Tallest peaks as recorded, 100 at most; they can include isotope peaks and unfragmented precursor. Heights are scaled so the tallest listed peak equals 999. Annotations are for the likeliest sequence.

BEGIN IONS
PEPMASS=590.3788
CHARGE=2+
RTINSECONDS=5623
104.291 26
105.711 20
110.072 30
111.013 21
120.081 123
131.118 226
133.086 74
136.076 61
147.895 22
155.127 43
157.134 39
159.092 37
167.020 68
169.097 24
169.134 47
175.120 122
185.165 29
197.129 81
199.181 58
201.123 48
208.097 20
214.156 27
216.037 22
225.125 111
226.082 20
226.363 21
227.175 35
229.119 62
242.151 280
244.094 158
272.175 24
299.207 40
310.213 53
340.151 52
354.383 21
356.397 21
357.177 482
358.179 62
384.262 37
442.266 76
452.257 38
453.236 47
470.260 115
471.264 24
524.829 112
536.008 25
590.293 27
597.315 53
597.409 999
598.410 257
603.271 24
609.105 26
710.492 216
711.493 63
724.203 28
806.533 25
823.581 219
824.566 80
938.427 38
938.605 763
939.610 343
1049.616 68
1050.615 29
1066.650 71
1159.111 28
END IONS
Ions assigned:
  175.120 y1 +R
  597.409 y5
  299.207 y5(2+)
  710.492 y6 +I
  823.581 y7 +L
  938.605 y8 +D
  242.151 b2 +IQ
  357.177 b3 +D
  470.260 b4 +L
  384.262 y3-NH3
  524.829 y9-H2O(2+)
  225.125 b2-NH3
  340.151 b3-NH3
  452.257 b4-H2O
  453.236 b4-NH3
  214.156 a2
  442.266 a4
  169.134 int. PV-CO
  197.129 int. PV
  199.181 int. LI-CO
  201.123 int. DL-CO
  227.175 int. LI
  229.119 int. DL
  244.094 int. QD
  310.213 int. IPV
  358.179 b3 M+1
  471.264 b4 M+1
  598.410 y5 M+1
  711.493 y6 M+1
  939.610 y8 M+1
Suggested sequence: IQDLIPVLLR [near certain, 99%]
Calculated monoisotopic mass: 1178.7387 Da
Mass error: +3.7 ppm
Bonds covered: 5 of 9
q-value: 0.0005
Neutral mass: 1178.743 Da

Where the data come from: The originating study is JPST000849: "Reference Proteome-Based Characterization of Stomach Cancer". The specimen is from Homo sapiens. Sample conditions: strain: SNU-1; material: cells; health: stomach cancer; fraction: fraction 7. Digestion enzyme: trypsin. MS2 spectra: HCD, acquired on Q Exactive.